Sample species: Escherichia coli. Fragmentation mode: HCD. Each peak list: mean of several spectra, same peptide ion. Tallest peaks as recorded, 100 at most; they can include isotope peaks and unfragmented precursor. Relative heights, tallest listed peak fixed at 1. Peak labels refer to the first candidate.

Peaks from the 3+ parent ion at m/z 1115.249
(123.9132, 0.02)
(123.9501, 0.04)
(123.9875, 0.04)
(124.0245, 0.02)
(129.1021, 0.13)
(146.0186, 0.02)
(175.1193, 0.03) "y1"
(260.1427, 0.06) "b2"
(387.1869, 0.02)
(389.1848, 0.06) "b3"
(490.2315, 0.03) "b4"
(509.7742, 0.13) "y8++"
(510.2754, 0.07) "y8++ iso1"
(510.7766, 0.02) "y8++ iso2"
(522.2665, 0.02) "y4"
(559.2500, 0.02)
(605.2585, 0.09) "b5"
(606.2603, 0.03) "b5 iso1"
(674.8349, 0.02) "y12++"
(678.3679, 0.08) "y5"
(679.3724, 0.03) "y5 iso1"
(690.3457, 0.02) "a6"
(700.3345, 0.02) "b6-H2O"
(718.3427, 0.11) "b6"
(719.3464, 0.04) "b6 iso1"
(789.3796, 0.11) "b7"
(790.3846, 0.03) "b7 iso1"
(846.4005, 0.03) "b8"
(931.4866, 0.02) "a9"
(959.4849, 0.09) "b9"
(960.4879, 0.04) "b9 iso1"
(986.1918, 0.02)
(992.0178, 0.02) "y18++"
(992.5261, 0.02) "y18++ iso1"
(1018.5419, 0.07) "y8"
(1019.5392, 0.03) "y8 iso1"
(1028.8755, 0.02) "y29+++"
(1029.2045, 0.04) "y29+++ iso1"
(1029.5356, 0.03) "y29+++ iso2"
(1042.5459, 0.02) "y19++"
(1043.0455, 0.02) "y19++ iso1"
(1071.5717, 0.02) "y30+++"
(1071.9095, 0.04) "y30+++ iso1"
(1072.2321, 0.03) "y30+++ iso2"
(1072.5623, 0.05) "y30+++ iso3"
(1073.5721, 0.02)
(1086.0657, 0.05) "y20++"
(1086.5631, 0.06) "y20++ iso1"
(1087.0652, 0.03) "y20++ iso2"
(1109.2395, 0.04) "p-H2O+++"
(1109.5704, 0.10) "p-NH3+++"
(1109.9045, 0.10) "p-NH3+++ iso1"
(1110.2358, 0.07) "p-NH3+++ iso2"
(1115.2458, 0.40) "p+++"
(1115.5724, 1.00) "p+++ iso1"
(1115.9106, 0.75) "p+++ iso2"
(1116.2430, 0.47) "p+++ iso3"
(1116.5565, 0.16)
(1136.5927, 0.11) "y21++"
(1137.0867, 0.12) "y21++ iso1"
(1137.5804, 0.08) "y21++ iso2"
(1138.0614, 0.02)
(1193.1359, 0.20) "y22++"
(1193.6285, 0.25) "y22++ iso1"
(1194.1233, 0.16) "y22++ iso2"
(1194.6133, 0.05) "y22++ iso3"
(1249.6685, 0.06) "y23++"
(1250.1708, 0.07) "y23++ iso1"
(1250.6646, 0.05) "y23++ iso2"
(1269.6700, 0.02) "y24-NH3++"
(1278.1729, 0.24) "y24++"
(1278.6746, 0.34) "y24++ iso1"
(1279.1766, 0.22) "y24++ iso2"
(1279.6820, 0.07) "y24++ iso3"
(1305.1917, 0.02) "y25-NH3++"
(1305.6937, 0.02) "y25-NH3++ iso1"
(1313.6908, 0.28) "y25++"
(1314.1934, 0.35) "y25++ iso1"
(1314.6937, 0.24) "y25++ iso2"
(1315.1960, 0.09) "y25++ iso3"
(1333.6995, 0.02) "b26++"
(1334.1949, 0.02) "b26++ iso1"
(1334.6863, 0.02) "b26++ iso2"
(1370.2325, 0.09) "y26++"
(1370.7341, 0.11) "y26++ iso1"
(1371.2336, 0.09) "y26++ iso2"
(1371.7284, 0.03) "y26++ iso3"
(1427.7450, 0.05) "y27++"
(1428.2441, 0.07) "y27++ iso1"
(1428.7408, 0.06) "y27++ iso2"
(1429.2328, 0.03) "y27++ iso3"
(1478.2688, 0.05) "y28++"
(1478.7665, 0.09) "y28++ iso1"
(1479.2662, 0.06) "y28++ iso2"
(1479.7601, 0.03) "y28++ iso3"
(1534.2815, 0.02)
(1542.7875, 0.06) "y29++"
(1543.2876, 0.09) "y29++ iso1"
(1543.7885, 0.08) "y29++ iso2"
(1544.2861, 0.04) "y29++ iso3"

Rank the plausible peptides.
MKETDIAGILTSTHTIALVGASDKPDRPSYR
Estimated probability: 0.99
Lower-ranked matches: n/a